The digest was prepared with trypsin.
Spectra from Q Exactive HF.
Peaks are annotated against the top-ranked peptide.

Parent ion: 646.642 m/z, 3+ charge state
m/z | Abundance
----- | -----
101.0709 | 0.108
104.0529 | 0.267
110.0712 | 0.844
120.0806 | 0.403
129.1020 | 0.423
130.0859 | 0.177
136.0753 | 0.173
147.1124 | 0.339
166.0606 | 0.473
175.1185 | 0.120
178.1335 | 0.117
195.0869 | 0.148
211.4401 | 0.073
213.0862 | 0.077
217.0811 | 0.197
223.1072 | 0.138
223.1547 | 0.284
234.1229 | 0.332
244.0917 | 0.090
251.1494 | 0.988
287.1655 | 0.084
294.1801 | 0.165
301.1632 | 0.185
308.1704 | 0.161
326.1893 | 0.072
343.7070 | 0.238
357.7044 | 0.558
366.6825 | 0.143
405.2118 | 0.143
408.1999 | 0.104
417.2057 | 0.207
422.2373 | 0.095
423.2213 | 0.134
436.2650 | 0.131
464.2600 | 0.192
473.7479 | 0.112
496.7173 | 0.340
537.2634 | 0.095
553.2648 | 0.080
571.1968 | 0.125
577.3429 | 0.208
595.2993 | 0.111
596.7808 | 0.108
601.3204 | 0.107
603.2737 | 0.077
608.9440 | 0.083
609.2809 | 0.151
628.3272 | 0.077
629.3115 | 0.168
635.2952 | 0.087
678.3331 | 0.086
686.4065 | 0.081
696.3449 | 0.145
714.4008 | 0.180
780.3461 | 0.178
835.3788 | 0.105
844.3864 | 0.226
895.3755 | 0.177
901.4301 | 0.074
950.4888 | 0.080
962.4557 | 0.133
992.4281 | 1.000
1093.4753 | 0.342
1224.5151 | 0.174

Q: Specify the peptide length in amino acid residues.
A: 17 amino acid residues.

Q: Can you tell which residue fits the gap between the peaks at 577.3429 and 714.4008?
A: With a residue mass of 137.0589, histidine (H) matches the gap of 137.0579.

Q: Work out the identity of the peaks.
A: y8 992.43, b2 251.15, Imm-H 110.07, b7^2+ 357.70, y1-H2O 129.10, Imm-F 120.08, y9 1093.48, y8^2+ 496.72, y1 147.11, a2 223.15, Imm-M 104.05, y15^2+ 844.39, b6 577.34, b7 714.40, y6 780.35, y1-NH3 130.09, y7 895.38, y10 1224.52, y2 294.18, b3 308.17, y16^3+ isotope 609.28, HG internal 195.09, y3-NH3 405.21, b8^2+ 423.22, PDNED internal 571.20, b9^2+ 473.75, Imm-Q 101.07, y15-H2O^2+ 835.38, y3 422.24, y4 537.26, NE internal 244.09, y16^3+ 608.94, a7 686.41, PD internal 213.09

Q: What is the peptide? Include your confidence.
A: {"LHGLVGHMTPDNEDQFK": 0.99}